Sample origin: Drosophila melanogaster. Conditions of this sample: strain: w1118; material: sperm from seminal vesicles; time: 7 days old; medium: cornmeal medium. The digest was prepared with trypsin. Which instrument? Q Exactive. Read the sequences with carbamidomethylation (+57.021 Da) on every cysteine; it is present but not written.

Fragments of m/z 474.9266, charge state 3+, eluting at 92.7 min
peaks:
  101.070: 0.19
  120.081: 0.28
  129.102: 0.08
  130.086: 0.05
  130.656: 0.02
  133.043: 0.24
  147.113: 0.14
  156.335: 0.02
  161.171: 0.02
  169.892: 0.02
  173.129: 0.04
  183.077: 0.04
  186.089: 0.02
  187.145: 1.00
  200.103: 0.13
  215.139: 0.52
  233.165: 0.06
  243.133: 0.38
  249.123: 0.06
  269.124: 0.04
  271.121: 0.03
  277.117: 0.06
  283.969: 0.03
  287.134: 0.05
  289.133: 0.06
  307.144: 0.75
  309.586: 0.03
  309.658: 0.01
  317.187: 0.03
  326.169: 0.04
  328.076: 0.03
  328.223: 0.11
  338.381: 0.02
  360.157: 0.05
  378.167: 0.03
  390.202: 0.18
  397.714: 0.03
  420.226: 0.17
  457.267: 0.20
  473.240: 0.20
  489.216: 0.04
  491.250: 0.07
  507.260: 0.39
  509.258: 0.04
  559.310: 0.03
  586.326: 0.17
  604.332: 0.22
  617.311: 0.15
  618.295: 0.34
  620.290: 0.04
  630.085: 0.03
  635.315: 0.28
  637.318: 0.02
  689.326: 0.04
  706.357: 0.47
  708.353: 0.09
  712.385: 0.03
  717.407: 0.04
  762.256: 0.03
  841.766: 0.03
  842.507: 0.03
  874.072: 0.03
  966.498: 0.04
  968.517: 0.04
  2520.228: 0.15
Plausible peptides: {"TLIEFIAQSICK": 0.99}
PTMs: only the fixed ones
Calculated mass: 1421.7588 Da
Precursor mass error: -0.6 ppm
Matched intensity: 82%
Cleavages seen: 10 of 11
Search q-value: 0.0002
Taxon: Drosophila melanogaster
Measured neutral mass: 1421.758 Da
Ion assignments: 147.113 is y1, 307.144 is y2, 420.226 is y3, 507.260 is y4, 635.315 is y5, 706.357 is y6, 966.498 is y8, 215.139 is b2, 328.223 is b3, 457.267 is b4, 604.332 is b5, 129.102 is y1-18, 130.086 is y1-17, 289.133 is y2-18, 617.311 is y5-18, 618.295 is y5-17, 689.326 is y6-17, 586.326 is b5-18, 187.145 is a2, 200.103 is internal AQ, 243.133 is internal IE, 249.123 is internal EF-28, 269.124 is internal AQS-18, 277.117 is internal EF, 287.134 is internal AQS, 390.202 is internal IEF, 489.216 is internal QSIC, 101.070 is imm(Q), 120.081 is imm(F), 133.043 is imm(C(cam))